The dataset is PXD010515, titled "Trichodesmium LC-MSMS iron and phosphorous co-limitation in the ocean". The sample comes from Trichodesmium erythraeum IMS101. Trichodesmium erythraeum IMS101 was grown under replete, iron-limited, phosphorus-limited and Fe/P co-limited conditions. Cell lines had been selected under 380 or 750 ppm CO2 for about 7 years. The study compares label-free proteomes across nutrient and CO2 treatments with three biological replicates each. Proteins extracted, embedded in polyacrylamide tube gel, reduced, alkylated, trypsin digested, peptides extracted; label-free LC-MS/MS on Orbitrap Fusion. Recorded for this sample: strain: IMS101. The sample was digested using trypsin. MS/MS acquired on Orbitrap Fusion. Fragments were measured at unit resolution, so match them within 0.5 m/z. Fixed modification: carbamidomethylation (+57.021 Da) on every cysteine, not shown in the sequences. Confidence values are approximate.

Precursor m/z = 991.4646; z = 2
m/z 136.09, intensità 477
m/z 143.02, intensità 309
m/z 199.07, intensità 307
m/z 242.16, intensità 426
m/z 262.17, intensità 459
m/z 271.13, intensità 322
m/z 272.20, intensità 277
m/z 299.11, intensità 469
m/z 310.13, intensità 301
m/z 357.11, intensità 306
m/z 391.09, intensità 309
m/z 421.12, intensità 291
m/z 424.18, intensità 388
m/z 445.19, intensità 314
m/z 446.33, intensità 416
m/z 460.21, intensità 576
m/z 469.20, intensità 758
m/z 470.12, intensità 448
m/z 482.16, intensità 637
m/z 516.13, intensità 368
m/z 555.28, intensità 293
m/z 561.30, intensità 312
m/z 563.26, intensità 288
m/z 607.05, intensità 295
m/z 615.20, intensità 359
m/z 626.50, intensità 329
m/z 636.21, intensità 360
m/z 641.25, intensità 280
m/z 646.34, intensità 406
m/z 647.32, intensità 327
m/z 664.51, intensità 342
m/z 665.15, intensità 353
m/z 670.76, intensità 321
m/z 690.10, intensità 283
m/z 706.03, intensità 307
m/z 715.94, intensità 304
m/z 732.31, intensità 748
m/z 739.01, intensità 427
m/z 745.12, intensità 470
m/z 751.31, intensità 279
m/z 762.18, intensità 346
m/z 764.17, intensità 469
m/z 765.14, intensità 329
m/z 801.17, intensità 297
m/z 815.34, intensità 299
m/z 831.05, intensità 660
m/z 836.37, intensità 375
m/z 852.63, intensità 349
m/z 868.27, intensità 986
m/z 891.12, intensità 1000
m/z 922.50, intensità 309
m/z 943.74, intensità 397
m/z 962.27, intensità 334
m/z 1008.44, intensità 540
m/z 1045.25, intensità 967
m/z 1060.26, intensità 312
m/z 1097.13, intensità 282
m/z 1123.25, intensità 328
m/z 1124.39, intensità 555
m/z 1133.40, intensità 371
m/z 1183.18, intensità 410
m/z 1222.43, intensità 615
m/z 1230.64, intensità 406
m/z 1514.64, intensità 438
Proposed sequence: AVANLYQVDFESYGYDK [0.99]
Modifications: none | Molecular formula: C91H128N20O30 | Calculated mass: 1980.9105 Da | Mass error: +2.1 ppm | Bonds covered: 8 of 16 | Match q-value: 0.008 | From protein: Sulfotransferase family protein (Tery_0119, Q11A58) | Species: Trichodesmium erythraeum | Order not fixed by the main ion series: A1-A3, N4-L5, Y6-Q7, F10-E11, S12-Y13, G14-Y15, D16-K17
Annotated peaks: 262.17 -> y2 | 482.16 -> y4 | 732.31 -> y6 | 1008.44 -> y8 | 1123.25 -> y9 | 1222.43 -> y10 | 242.16 -> b3 | 469.20 -> b5 | 143.02 -> a2 | 136.09 -> imm. Y